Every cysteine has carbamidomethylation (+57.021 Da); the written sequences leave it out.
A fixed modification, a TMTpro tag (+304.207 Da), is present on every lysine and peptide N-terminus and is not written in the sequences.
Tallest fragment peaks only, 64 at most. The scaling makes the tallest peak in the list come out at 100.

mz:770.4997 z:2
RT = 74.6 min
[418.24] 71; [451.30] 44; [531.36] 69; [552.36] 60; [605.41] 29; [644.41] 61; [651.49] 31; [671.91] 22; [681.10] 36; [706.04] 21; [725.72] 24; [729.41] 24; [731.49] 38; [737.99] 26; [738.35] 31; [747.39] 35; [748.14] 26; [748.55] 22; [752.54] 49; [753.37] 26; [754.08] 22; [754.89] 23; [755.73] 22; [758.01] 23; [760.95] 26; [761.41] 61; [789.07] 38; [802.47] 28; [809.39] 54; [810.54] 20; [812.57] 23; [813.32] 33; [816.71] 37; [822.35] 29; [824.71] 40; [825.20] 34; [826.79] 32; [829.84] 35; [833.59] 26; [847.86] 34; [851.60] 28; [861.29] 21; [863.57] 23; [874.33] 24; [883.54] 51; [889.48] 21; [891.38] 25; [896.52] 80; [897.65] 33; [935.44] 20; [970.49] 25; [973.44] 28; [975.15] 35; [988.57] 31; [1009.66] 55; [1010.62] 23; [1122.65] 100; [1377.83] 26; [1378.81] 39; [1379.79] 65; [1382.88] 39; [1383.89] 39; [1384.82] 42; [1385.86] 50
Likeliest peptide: IILSGTVTK (prob. 99%)
Modifications: only the fixed ones
Chemical formula: C58[13C]14H128N12[15N]4O19
Mass error: -2.9 ppm
Share of listed intensity explained: 40%
Measured neutral mass: 1538.985 Da
Specificity: one end was not made by the enzyme
Fragment assignments:
[418.24] 71 b1; [451.30] 44 y1; [531.36] 69 b2; [552.36] 60 y2; [605.41] 29 unassigned; [644.41] 61 b3; [651.49] 31 y3; [671.91] 22 unassigned; [681.10] 36 unassigned; [706.04] 21 unassigned; [725.72] 24 unassigned; [729.41] 24 unassigned; [731.49] 38 b4; [737.99] 26 unassigned; [738.35] 31 unassigned; [747.39] 35 unassigned; [748.14] 26 unassigned; [748.55] 22 unassigned; [752.54] 49 y4; [753.37] 26 y4 iso1; [754.08] 22 unassigned; [754.89] 23 unassigned; [755.73] 22 unassigned; [758.01] 23 unassigned; [760.95] 26 unassigned; [761.41] 61 p-H2O^2; [789.07] 38 unassigned; [802.47] 28 unassigned; [809.39] 54 y5; [810.54] 20 y5 iso1; [812.57] 23 unassigned; [813.32] 33 unassigned; [816.71] 37 unassigned; [822.35] 29 unassigned; [824.71] 40 unassigned; [825.20] 34 unassigned; [826.79] 32 unassigned; [829.84] 35 unassigned; [833.59] 26 unassigned; [847.86] 34 unassigned; [851.60] 28 unassigned; [861.29] 21 unassigned; [863.57] 23 unassigned; [874.33] 24 unassigned; [883.54] 51 unassigned; [889.48] 21 b6; [891.38] 25 unassigned; [896.52] 80 y6; [897.65] 33 y6 iso1; [935.44] 20 unassigned; [970.49] 25 unassigned; [973.44] 28 unassigned; [975.15] 35 unassigned; [988.57] 31 b7; [1009.66] 55 y7; [1010.62] 23 y7 iso1; [1122.65] 100 y8; [1377.83] 26 unassigned; [1378.81] 39 unassigned; [1379.79] 65 unassigned; [1382.88] 39 unassigned; [1383.89] 39 unassigned; [1384.82] 42 unassigned; [1385.86] 50 unassigned

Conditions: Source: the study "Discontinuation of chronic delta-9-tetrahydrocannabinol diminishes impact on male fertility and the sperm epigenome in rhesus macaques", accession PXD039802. The sample originates from Macaca mulatta. Recorded for this sample: run type: fraction series; material: seminal fluid; mixed conditions: pre-THC, moderate THC, heavy THC and post-discontinuation samples plus pooled reference. Digestion of the proteins employed trypsin. Source instrument: Orbitrap Fusion. Low-resolution MS/MS; allow 0.5 m/z on fragment masses.